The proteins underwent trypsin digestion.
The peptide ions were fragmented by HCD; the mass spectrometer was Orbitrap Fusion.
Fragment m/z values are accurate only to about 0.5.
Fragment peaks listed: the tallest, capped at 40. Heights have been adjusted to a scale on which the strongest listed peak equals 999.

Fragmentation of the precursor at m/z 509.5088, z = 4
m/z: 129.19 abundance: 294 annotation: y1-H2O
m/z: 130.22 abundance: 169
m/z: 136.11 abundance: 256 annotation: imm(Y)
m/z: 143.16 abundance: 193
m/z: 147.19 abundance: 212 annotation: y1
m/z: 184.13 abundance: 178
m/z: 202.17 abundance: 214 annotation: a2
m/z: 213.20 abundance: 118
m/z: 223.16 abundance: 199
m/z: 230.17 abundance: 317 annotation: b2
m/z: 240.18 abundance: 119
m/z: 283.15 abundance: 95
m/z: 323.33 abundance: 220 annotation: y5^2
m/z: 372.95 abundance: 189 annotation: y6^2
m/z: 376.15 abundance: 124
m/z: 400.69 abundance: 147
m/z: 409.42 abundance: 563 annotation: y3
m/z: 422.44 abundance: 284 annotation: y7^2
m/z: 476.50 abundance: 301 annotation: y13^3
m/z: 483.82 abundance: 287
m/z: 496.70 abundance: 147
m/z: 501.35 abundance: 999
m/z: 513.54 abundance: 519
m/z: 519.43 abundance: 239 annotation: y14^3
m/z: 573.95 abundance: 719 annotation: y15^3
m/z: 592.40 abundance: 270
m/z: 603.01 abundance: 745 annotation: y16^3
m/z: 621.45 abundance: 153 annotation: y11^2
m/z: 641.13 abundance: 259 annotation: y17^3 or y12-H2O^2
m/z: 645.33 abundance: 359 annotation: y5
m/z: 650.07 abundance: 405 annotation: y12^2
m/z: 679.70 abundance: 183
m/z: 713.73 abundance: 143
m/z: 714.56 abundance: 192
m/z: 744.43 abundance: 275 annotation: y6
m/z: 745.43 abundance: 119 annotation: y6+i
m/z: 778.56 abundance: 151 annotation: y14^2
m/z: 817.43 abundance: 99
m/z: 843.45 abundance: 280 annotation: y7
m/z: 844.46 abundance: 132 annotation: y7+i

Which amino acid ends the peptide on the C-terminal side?
That is lysine (K).

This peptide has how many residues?
18 residues.

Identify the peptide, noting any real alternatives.
NDSYEKGPDSVVVHVYVK
Probability correct: 99%

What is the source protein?
Ubiquitin carboxyl-terminal hydrolase 19 (Usp19, Q3UJD6), residues 327 to 344.

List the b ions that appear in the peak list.
b2.